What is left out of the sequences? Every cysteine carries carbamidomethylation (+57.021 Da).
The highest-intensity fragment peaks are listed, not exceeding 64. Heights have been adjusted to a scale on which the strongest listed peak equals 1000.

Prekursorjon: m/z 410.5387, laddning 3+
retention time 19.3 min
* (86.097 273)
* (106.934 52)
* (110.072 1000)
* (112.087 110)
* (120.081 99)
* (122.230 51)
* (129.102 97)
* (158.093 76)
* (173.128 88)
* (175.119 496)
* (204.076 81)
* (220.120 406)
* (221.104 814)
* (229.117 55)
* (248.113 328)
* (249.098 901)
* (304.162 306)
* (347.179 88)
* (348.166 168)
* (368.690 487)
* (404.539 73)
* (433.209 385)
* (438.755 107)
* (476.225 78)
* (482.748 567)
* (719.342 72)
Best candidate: QHVEFREER, probability 0.99
Modified residues: none; Share of listed intensity explained: 73%; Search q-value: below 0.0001; Source protein: 50S ribosomal protein L33 (rpmG, A0ACD4B5S9); Order not shown by the fragments: Q1-H2, V3-E4, F5-R6
Peak identities:
* 110.072 = H immonium
* 249.098 = b2-NH3
* 482.748 = y7 2+
* 175.119 = y1
* 368.690 = y5 2+
* 433.209 = y3
* 248.113 = b2-H2O
* 304.162 = y2
* 348.166 = b3-NH3
* 112.087 = R-NH3 immonium
* 120.081 = F immonium
* 347.179 = b3-H2O
* 476.225 = b4-H2O
* 158.093 = y1-NH3
* 404.539 = prec-H2O 3+
* 719.342 = y5-NH3
* 229.117 = internal-VE

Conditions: The sample is from Microbacterium sp. The enzyme used for digestion was trypsin. Acquired on Q Exactive HF.